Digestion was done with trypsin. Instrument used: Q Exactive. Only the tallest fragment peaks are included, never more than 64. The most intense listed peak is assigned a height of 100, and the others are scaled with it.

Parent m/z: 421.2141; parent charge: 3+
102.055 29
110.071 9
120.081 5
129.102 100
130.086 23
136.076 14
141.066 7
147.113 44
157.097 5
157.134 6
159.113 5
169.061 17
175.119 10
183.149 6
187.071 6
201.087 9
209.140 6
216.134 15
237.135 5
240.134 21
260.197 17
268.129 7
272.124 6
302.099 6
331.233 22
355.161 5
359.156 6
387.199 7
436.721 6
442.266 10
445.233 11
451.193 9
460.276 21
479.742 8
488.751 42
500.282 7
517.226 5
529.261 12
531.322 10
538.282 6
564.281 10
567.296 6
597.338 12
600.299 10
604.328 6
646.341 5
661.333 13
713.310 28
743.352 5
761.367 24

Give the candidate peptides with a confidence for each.
EGVSKDDAEALK
Confidence: 99%

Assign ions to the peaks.
m/z 102.055: a1+
m/z 129.102: y1-H2O+
m/z 130.086: y1-NH3+
m/z 147.113: y1+
m/z 157.097: GV internal
m/z 169.061: b2-H2O+
m/z 187.071: b2+
m/z 201.087: AE internal
m/z 216.134: SK internal
m/z 260.197: y2+
m/z 268.129: b3-H2O+
m/z 272.124: AEA internal
m/z 302.099: DDA internal
m/z 331.233: y3+
m/z 355.161: b4-H2O+
m/z 359.156: KDD internal
m/z 436.721: y8-NH3++
m/z 442.266: y4-H2O+
m/z 445.233: y8++
m/z 460.276: y4+
m/z 479.742: y9-H2O++
m/z 488.751: y9++
m/z 538.282: y10++
m/z 646.341: y6+
m/z 713.310: b7-H2O+
m/z 743.352: y7-H2O+
m/z 761.367: y7+

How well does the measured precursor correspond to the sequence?
Since the calculated m/z is 421.2139, the error works out to +0.6 ppm.

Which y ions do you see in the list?
y1, y2, y3, y4, y6, y7, y8, y9 and y10.